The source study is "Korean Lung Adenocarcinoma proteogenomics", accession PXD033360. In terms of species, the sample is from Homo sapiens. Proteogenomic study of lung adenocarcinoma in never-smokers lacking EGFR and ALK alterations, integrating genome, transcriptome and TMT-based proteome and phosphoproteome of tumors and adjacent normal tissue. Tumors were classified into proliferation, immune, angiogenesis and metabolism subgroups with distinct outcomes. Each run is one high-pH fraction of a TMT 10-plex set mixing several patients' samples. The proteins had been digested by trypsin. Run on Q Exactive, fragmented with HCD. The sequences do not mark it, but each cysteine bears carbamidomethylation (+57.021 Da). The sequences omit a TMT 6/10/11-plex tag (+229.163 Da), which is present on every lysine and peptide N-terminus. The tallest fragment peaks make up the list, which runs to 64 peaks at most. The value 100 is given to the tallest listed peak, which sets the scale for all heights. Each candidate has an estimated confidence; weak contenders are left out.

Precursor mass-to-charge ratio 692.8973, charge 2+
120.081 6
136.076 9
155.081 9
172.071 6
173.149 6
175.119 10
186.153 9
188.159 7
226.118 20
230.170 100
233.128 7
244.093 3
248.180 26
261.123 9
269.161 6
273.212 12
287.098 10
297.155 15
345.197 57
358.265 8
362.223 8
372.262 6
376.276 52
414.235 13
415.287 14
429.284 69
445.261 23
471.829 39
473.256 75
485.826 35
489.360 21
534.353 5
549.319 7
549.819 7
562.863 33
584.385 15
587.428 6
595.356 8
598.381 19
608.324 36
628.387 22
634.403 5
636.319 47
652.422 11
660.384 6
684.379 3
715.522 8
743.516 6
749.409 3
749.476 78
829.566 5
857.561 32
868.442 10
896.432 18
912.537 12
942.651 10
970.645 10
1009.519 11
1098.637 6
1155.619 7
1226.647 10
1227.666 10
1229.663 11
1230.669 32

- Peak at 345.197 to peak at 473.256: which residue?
  The spacing of 128.059 matches glutamine (Q), whose residue mass is 128.059.

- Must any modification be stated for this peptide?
  No, there is none to report.

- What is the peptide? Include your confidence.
  1) DQYPYLK (confidence 99%)

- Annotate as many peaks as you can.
  immonium Y at 136.076; tag ion at 230.170; b1 at 345.197; y1-18 at 358.265; y1 at 376.276; a2 at 445.261; b2 at 473.256; y2 at 489.360; a3 at 608.324; b3 at 636.319; y3 at 652.422; p-17^2 at 684.379; y4 at 749.476; a5 at 868.442; b5 at 896.432; y5 at 912.537; b6 at 1009.519

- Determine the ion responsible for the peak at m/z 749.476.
  The signal at m/z 749.476 corresponds to y4, namely the last 4 residues (PYLK), charge 1+.

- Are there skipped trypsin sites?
  It has none.

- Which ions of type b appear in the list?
  b1, b2, b3, b5 and b6.

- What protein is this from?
  Perilipin-2 (PLIN2, Q99541), residues 38 to 44.